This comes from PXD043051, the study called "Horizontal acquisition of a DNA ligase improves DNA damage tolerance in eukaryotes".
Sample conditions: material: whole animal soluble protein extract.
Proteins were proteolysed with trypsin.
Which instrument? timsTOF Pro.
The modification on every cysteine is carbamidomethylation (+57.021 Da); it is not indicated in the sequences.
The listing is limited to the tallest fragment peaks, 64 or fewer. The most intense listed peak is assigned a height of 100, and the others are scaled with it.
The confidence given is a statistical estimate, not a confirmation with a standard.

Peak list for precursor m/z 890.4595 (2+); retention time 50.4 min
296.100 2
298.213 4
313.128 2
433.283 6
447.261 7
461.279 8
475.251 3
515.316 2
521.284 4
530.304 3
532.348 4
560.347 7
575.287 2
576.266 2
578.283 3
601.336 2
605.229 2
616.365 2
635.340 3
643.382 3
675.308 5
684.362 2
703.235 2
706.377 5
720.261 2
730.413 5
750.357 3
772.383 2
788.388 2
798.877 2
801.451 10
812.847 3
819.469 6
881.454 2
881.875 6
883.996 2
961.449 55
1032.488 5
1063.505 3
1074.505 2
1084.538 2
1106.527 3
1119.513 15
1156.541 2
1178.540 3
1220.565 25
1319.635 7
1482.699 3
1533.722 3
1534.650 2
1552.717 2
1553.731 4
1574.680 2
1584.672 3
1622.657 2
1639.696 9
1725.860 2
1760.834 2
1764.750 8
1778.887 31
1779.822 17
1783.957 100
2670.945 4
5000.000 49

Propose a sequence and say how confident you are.
IIAYVTSAPNNDFAQR
Confidence: very strong

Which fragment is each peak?
961.449 [y8], 1220.565 [y11], 1119.513 [y10], 801.451 [b8-H2O], 461.279 [b4], 1319.635 [y12], 447.261 [int. IAYV], 560.347 [b5], 819.469 [b8], 433.283 [a4], 1032.488 [y9], 730.413 [b7-H2O], 521.284 [y4], 1553.731 [y14], 298.213 [b3], 532.348 [a5], 1482.699 [y13], 750.357 [y6], 643.382 [b6-H2O], 881.454 [precursor-H2O++]

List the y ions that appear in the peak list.
y4, y6, y8, y9, y10, y11, y12, y13 and y14.

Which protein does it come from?
Uncharacterized protein (EDS130_LOCUS6618, A0A813UXJ8, Adineta ricciae), residues 293 to 308; number of other genes with the same peptide: 4.

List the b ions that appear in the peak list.
b3, b4, b5 and b8.

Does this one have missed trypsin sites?
Missed sites: 0.